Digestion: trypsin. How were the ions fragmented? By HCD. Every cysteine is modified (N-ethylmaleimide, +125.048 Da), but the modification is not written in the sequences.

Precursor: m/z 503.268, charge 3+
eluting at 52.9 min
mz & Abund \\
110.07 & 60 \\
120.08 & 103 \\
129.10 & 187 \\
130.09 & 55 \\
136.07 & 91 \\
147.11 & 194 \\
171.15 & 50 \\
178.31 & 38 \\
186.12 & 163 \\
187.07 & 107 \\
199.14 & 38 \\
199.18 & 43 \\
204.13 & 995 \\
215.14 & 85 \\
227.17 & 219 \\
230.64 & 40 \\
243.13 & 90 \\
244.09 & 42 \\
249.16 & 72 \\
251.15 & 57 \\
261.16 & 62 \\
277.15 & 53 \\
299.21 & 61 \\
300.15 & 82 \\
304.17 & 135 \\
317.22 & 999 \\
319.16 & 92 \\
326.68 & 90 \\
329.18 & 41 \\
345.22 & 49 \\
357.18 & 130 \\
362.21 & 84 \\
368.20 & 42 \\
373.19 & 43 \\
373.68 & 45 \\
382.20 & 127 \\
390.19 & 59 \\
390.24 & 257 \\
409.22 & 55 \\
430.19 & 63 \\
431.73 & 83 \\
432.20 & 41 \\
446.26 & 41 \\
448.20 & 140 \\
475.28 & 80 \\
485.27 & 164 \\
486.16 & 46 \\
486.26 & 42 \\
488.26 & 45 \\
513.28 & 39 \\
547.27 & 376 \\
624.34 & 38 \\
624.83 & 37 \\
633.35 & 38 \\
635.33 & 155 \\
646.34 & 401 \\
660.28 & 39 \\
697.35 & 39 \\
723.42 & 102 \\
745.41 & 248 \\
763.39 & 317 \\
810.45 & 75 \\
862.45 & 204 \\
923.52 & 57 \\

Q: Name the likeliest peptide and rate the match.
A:
1. GVHPPFQVVVEDGK - 0.99

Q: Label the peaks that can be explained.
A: 147.11 [y1], 204.13 [y2], 319.16 [y3], 448.20 [y4], 547.27 [y5], 646.34 [y6], 745.41 [y7], 488.26 [b5], 635.33 [b6], 763.39 [b7], 382.20 [b7^2+], 862.45 [b8], 431.73 [b8^2+], 130.09 [y1-NH3], 186.12 [y2-H2O], 430.19 [y4-H2O], 373.19 [b4-H2O], 373.68 [b7-NH3^2+], 129.10 [a2], 171.15 [VV-CO internal], 199.14 [VV internal], 110.07 [immonium H], 120.08 [immonium F]

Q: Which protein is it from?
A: BY PROTMAP: gi|472584499|gb|EMS22093.1| carbohydrate esterase family 9 protein [Rhodosporidium toruloides NP11] gi|647395160|emb|CDR36380.1| RHTO0S02e01354g1_1 [Rhodosporidium toruloides] (FGENESH: predicted gene_17.117, A0A0K3CQY1, Rhodotorula toruloides), residues 628 to 641.

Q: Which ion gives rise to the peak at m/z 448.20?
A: What appears at m/z 448.20 is y4, namely the last 4 residues (EDGK), charge 1+.

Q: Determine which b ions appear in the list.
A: b5, b6, b7 and b8.